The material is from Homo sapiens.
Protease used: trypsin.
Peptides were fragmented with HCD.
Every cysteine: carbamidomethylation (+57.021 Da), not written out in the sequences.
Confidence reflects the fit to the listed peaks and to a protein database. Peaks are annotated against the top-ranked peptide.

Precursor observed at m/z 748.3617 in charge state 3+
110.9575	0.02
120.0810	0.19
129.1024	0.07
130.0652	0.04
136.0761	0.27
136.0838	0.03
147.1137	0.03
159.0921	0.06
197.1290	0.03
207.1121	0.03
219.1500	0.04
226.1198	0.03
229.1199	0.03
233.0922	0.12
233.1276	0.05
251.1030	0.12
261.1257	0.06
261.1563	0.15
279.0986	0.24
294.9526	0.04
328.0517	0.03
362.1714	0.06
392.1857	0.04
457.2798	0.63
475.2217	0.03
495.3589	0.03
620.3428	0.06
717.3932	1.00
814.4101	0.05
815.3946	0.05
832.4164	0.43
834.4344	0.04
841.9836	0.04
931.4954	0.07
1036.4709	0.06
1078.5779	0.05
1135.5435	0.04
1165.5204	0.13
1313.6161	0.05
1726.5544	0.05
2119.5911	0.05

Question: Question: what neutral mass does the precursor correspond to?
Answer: 2242.063 Da, found by subtracting 1.00728 from the m/z and multiplying the difference by 3.

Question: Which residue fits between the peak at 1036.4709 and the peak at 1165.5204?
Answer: With a residue mass of 129.0426, glutamate (E) matches the gap of 129.0495.

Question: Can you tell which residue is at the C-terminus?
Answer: Lysine (K).

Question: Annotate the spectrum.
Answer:
mz,ion
120.0810,immonium F
129.1024,y1-H2O
136.0761,immonium Y
147.1137,y1
159.0921,immonium W
197.1290,internal PV
229.1199,internal DI
233.1276,internal PY-CO
251.1030,a2
261.1257,internal PY
261.1563,y2
279.0986,b2
362.1714,internal FVD
392.1857,b3
457.2798,y4
475.2217,b4-H2O
620.3428,y5
717.3932,y6
814.4101,y7-H2O
815.3946,y7-NH3
832.4164,y7
931.4954,y8
1036.4709,b8
1078.5779,y9
1165.5204,b9

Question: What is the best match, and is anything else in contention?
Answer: YDITNDKWEFVDPYPVNK
How sure: very strong
Also possible: none